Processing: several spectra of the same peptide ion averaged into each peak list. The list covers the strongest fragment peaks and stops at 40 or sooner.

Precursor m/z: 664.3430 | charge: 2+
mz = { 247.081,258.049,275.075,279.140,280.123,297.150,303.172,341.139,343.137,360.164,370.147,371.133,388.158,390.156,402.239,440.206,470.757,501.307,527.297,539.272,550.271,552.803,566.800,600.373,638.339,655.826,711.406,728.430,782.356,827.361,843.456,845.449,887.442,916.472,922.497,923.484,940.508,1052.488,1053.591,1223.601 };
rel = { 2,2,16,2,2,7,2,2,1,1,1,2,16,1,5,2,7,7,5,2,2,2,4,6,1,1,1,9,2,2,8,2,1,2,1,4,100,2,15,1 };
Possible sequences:
  NC[+57.0215]LPDQVVVQR, firm
Backbone bonds with an ion: 8 of 10
Marked peaks:
303.172 → y(2)
402.239 → y(3)
501.307 → y(4)
600.373 → y(5)
728.430 → y(6)
843.456 → y(7)
940.508 → y(8)
470.757 → y(8)++
1053.591 → y(9)
527.297 → y(9)++
275.075 → b(2)
388.158 → b(3)
827.361 → b(7)
711.406 → y(6)-NH3
922.497 → y(8)-H2O
923.484 → y(8)-NH3
258.049 → b(2)-NH3
370.147 → b(3)-H2O
371.133 → b(3)-NH3
247.081 → a(2)
360.164 → a(3)
655.826 → precursor-NH3++
341.139 → int. PDQ
440.206 → int. PDQV
539.272 → int. PDQVV
638.339 → int. PDQVVV

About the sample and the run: The analysed material came from Zea mays. Ion dissociation was performed by CID.